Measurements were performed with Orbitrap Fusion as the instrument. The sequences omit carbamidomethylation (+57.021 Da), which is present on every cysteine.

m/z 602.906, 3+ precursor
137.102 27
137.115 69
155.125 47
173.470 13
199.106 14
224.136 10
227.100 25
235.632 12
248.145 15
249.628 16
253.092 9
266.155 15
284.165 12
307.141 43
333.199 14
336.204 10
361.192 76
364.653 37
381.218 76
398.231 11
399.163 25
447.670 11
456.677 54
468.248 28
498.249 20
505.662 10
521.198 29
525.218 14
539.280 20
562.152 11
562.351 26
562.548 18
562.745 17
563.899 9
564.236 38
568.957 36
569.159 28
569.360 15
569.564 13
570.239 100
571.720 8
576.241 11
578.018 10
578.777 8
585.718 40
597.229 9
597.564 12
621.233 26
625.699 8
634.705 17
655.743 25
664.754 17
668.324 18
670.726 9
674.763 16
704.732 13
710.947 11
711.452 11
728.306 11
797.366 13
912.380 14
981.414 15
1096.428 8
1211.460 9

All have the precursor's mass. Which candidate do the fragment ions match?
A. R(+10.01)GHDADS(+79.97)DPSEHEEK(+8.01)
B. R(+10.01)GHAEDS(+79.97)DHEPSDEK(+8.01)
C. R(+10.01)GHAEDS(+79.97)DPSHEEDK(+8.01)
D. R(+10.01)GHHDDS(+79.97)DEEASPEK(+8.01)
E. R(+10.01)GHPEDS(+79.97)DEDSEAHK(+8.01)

Answer D: R(+10.01)GHHDDS(+79.97)DEEASPEK(+8.01).

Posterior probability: 99%
Annotation: 137.115: y1-H2O+ | 155.125: y1+ | 199.106: int(PE-CO) | 224.136: b2+ | 227.100: int(PE) | 249.628: b4++ | 253.092: int(HD) | 266.155: y2-H2O+ | 284.165: y2+ | 307.141: b5++ | 333.199: a3+ | 361.192: b3+ | 364.653: b6++ | 381.218: y3+ | 399.163: b7-H3PO4++ | 456.677: b8-H3PO4++ | 468.248: y4+ | 498.249: b4+ | 505.662: b8++ | 521.198: b9-H3PO4++ | 539.280: y5+ | 570.239: precursor-H3PO4+++ | 585.718: b10-H3PO4++ | 621.233: b11-H3PO4++ | 625.699: b10-H2O++ | 634.705: b10++ | 664.754: b12-H3PO4++ | 668.324: y6+ | 674.763: y12-H3PO4++ | 704.732: b12-H2O++ | 728.306: b6+ | 797.366: y7+ | 981.414: y9-H3PO4+ | 1096.428: y10-H3PO4+ | 1211.460: y11-H3PO4+